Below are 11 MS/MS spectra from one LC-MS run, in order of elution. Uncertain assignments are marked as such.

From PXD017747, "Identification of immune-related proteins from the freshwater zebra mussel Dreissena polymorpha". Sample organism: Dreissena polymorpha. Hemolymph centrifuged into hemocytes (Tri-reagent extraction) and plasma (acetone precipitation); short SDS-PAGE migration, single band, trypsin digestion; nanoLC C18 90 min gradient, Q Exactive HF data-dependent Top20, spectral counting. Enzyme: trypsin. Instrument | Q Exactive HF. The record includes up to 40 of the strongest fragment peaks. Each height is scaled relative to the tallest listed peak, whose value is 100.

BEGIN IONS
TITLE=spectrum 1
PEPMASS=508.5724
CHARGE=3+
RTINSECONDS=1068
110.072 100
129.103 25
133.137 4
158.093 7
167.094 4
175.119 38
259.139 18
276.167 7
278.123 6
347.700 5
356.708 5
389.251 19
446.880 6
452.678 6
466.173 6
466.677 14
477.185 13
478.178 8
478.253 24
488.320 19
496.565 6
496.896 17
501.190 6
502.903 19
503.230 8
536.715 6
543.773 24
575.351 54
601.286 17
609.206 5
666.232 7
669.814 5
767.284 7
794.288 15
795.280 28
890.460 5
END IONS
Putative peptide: QGHDMGE(cam)HSVITR
How sure: 45%
Other possibilities: QGHDM(cam)GEHSVITR (10%); QGH(cam)DMGEHSVITR (5%); QGHDMGEH(cam)SVITR (5%)
Explained peaks under the best match:
immonium H 110.072
a2 158.093
y1 175.119
y2-NH3 259.139
y2 276.167
y6-H2O²⁺ 347.700
y6²⁺ 356.708
y3 389.251
y11³⁺ 446.880
b8-H2O²⁺ 466.173
y8²⁺ 478.253
y4 488.320
y9²⁺ 543.773
y5 575.351
y10²⁺ 601.286
b6-NH3 609.206
y11²⁺ 669.814
b7-H2O 794.288
b7-NH3 795.280

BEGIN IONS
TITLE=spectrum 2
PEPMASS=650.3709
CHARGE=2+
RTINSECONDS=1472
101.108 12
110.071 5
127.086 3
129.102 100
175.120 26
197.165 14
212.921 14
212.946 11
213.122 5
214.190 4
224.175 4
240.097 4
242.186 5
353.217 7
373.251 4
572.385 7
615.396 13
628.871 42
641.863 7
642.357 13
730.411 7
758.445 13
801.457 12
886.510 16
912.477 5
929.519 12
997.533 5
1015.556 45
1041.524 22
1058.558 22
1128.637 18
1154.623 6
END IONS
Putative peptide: KIEQADAK(carb)VVR
How sure: 85%
Monoisotopic mass: 1298.7306 Da
Mass error: -2.6 ppm
Explained peaks:
a1 101.108
y1 175.120
a2 214.190
b2-H2O 224.175
b2 242.186
b3-H2O 353.217
y3 373.251
y5 615.396
prec-NH3²⁺ 641.863
y6 730.411
y7 801.457
y8-NH3 912.477
y8 929.519
y9-NH3 1041.524
y9 1058.558
y10-NH3 1154.623

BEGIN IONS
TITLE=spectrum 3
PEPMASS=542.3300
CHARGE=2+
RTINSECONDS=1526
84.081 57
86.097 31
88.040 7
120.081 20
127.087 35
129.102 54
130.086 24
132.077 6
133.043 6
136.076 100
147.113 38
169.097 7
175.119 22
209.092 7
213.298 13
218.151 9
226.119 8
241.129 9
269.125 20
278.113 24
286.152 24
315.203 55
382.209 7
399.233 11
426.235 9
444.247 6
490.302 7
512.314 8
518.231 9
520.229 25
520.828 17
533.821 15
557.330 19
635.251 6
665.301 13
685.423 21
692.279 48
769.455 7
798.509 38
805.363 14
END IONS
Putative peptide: NK(carb)LKIEPAK
How sure: 70%
Other possibilities: (carb)-NKLKIEPAK (15%)
Explained peaks under the best match:
immonium K-NH3 84.081
immonium L/I 86.097
y1-H2O 129.102
y1-NH3 130.086
y1 147.113
y2 218.151
b2-NH3 269.125
b2 286.152
y3 315.203
b3-NH3 382.209
b3 399.233
y4-H2O 426.235
y4 444.247
prec-NH3²⁺ 533.821
y5 557.330
y6 685.423
b6 769.455
y7 798.509

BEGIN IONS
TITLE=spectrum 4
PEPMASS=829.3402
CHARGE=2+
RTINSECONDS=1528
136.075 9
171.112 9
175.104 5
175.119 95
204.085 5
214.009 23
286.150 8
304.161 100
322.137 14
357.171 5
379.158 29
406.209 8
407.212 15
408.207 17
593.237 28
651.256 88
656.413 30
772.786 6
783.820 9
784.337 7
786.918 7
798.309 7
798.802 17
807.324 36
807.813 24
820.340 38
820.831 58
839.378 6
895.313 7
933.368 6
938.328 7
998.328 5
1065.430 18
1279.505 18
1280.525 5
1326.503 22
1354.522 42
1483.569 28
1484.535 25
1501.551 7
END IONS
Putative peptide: IGADSTSAPNEC(cam)EER and a sodium ion in place of a proton (+21.982 Da), position not fixed by the fragments
How sure: 90%
Explained peaks:
b2 171.112
y1 175.119
y2-H2O 286.150
y2 304.161
b4 379.158
y4 593.237
y14²⁺ 772.786
prec-H2O²⁺ 820.340
prec-NH3²⁺ 820.831
y7 933.368
b11 1065.430
y11 1279.505
b13 1354.522
b14 1483.569

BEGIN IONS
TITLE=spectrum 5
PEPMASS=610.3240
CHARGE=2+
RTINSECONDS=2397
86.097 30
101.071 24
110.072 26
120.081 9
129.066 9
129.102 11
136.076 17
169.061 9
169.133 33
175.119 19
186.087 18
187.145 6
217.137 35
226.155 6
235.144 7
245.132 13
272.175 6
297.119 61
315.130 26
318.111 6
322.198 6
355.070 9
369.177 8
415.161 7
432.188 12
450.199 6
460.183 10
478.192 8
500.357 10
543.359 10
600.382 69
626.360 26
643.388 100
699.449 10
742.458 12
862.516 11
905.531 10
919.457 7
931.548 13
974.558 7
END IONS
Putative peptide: EGQYVPLSK(carb)R
How sure: 40%
Explained peaks:
immonium L/I 86.097
immonium Q 101.071
immonium Y 136.076
b2-H2O 169.061
y1 175.119
GQ internal 186.087
b3-H2O 297.119
b3 315.130
y5²⁺ 322.198
a4 450.199
b4-H2O 460.183
b4 478.192
y5-NH3 626.360
y5 643.388
y6 742.458

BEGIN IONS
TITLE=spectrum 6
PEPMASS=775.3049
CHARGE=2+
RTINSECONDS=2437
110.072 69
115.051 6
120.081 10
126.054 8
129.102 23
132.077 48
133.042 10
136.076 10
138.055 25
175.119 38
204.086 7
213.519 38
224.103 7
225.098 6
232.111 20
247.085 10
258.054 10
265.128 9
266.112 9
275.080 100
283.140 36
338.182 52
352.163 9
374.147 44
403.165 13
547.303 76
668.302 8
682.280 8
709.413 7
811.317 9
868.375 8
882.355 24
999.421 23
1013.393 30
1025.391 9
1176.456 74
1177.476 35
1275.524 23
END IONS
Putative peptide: NC(cam)VYM(ox)S(-h2o)ESQDYR
How sure: 40%
Other possibilities: NC(cam)VYM(ox)SE(-h2o)SQDYR (35%); NC(cam)VYM(ox)SES(-h2o)QDYR (5%); NC(cam)VYM(ox)SESQD(-h2o)YR (5%)
Explained peaks under the best match:
immonium C(cam) 133.042
immonium Y 136.076
y1 175.119
a2 247.085
b2-NH3 258.054
b2 275.080
y2 338.182
b3 374.147
y5 668.302
y8 1013.393
y9 1176.456
y10 1275.524

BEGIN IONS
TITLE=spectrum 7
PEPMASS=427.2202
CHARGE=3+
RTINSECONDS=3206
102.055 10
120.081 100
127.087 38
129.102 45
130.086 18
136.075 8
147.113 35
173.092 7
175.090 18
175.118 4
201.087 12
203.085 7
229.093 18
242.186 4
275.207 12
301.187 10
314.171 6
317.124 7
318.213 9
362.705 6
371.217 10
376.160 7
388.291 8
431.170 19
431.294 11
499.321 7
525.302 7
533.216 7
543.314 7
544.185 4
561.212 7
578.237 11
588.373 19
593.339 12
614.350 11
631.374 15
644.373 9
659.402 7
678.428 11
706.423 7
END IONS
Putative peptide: AMNNFAAELK(carb)K
How sure: 90%
Monoisotopic mass: 1278.6391 Da
Mass error: -0.2 ppm
Explained peaks:
immonium E 102.055
immonium F 120.081
y1-H2O 129.102
y1-NH3 130.086
y1 147.113
AE-CO internal 173.092
a2 175.090
AE internal 201.087
b2 203.085
NN internal 229.093
y2-NH3 301.187
AEL internal 314.171
b3 317.124
y2 318.213
NNF internal 376.160
b4 431.170
y3 431.294
y4-NH3 543.314
b5-NH3 561.212
b5 578.237
y5-NH3 614.350
y5 631.374

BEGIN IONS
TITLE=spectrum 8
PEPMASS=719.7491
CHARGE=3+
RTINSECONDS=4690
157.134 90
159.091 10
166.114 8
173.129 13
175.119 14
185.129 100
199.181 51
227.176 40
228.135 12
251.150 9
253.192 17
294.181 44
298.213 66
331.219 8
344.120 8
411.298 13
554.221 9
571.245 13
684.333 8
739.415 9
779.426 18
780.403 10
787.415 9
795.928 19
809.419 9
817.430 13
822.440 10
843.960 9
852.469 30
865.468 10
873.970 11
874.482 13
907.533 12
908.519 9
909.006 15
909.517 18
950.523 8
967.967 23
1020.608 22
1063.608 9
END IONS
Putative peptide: ALLLLNND(cam)NVLKEDKIFK
How sure: 35%
Explained peaks:
a2 157.134
b2 185.129
LL-CO internal 199.181
LL internal 227.176
LN internal 228.135
y2 294.181
b3 298.213
b4 411.298
y6 779.426
y13²⁺ 817.430
y14-NH3²⁺ 865.468
y14²⁺ 873.970
y7 907.533
y8 1020.608

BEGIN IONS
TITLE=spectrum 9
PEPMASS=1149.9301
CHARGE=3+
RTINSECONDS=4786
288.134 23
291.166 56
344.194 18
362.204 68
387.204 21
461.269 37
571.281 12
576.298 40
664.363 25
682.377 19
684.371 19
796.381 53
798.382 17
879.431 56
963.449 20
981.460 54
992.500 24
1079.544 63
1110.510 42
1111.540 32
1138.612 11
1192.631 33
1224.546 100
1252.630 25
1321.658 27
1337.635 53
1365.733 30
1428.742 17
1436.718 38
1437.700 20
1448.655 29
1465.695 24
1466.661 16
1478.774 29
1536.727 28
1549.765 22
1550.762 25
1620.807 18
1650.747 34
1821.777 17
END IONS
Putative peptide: IAEGQLIISPGQNIIFTNAQINEGQGYDVASGK as its M+2 isotope
How sure: 85%
Monoisotopic mass: 3444.7525 Da
Explained peaks:
y3 291.166
y4-H2O 344.194
y4 362.204
y5 461.269
y6 576.298
y8 796.381
y10-H2O 963.449
y10 981.460
y11 1110.510
y21-NH3²⁺ 1111.540
y12 1224.546
y13 1337.635
y14-NH3 1448.655
y14 1465.695
y15 1536.727
y16 1650.747

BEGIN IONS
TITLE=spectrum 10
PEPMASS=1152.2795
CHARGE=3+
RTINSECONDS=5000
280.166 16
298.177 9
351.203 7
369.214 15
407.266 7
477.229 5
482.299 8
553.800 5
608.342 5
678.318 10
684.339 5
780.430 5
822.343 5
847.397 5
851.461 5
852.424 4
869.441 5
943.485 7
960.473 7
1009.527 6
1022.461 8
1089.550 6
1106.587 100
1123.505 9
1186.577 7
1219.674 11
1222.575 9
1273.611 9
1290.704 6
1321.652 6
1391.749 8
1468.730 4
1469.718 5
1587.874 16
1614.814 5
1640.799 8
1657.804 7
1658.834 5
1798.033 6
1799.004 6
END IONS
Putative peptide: LNVGDSPSVK(carb)M(ox)EVELPLPVTALPGTATANAYIK
How sure: 30%
Explained peaks:
PVT-H2O internal 280.166
PVT internal 298.177
PVTA internal 369.214
PLPV internal 407.266
PVTAL internal 482.299
y11²⁺ 553.800
y5 608.342
y7 780.430
y8 851.461
b9-NH3 852.424
b9 869.441
y10 1009.527
y11-NH3 1089.550
y11 1106.587
y12 1219.674
y13 1290.704
y14 1391.749
y16 1587.874
b15-NH3 1640.799
b15 1657.804
y18 1798.033

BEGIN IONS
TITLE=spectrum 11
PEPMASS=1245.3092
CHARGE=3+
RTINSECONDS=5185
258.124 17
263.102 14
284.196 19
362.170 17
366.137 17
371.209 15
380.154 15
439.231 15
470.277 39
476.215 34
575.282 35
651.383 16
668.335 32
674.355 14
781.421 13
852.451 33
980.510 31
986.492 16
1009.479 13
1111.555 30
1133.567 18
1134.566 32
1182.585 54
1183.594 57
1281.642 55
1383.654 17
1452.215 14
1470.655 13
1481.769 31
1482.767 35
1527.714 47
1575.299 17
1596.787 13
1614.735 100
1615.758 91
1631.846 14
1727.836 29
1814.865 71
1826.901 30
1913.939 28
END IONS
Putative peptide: IVAWLTQQNSAIGVWHTTQDTVVAMQALATYSAR as its M+3 isotope
How sure: 80%
Explained peaks:
b3 284.196
b4 470.277
y6 668.335
y7 781.421
y8 852.451
y9 980.510
y10 1111.555
y11 1182.585
y11 iso1 1183.594
y12 1281.642
y14 1481.769
y14 iso1 1482.767
y15 1596.787